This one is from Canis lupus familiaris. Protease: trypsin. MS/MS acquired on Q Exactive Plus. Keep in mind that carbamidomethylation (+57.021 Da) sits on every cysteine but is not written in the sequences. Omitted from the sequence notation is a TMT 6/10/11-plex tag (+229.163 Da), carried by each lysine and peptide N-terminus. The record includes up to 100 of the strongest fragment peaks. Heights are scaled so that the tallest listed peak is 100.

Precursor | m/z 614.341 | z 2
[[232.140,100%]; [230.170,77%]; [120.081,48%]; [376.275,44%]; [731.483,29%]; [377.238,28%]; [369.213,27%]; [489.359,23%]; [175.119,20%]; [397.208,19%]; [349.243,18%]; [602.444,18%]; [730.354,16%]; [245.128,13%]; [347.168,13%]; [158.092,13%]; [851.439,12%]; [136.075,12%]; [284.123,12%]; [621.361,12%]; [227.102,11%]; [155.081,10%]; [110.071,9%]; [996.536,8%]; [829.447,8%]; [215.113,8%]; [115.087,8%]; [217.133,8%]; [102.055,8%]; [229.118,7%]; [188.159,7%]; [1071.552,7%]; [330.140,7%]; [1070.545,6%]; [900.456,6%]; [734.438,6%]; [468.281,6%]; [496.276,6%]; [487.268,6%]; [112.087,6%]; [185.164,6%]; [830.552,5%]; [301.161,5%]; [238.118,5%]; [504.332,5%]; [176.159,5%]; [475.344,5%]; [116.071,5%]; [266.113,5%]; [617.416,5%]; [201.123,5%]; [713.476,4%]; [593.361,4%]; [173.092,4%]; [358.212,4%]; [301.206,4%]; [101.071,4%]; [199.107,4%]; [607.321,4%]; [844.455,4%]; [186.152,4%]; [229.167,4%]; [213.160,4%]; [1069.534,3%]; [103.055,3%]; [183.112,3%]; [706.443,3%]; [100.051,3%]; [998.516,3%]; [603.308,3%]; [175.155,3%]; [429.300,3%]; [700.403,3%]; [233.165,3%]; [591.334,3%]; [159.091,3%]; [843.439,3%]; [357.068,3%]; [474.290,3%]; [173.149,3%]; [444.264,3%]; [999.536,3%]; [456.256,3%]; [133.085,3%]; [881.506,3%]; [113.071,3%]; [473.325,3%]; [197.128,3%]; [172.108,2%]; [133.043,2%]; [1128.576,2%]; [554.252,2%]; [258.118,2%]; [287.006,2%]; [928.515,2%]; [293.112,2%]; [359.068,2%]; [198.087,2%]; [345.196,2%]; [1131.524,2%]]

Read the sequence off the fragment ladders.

A precursor at m/z 614.341 with charge 2+ means a neutral mass of 1226.667 Da.

The y ladder begins at 19.018 (water plus a proton) and is read from the C-terminus:
y1 175.119: +156.101 = R
y2 232.140: +57.021 = G
y3 347.168: +115.028 = a mass that would fit D
y5 607.321: +260.153 = a gap that could be F + L/I
y7 851.439: +244.118 = a gap that could be F + P, or L/I + M
The gap from the last y ion to the whole peptide (MH+) is 376.24, which corresponds to F with the terminal +229.16

Take a proton (1.007) as the start and read the b series from the N-terminus:
b1 377.238: +376.231 = F with the terminal +229.16
b2 474.290: +97.052 = P
b3 621.361: +147.071 = F
b4 734.438: +113.077 = L/I
b5 881.506: +147.068 = F
b6 996.536: +115.030 = a mass that would fit D
Gap from the last b ion to MH+ - H2O: 213.13 = a gap that could be G + R, or N + V

Putting the steps together: FPFLF[115.030]GR. This is not a full sequence. L stands for leucine or isoleucine, which have the same mass.

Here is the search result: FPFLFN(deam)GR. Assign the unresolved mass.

Gap 115.030 -> N(deam) (115.027)
Peptide mass: 1226.665 Da (calculated).

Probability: 99%
Annotated peaks:
| m/z | ion |
|---|---|
| 232.14 | y2 |
| 230.17 | intact tag |
| 120.08 | Imm-F |
| 377.24 | b1 |
| 175.12 | y1 |
| 349.24 | a1 |
| 347.17 | y3 |
| 158.09 | y1-NH3 |
| 851.44 | y7 |
| 621.36 | b3 |
| 996.54 | b6 |
| 215.11 | y2-NH3 |
| 330.14 | y3-NH3 |
| 734.44 | b4 |
| 112.09 | Imm-R-NH3 |
| 593.36 | a3 |
| 358.21 | internal PFL |
| 607.32 | y5 |
| 706.44 | a4 |
| 474.29 | b2 |
| 881.51 | b5 |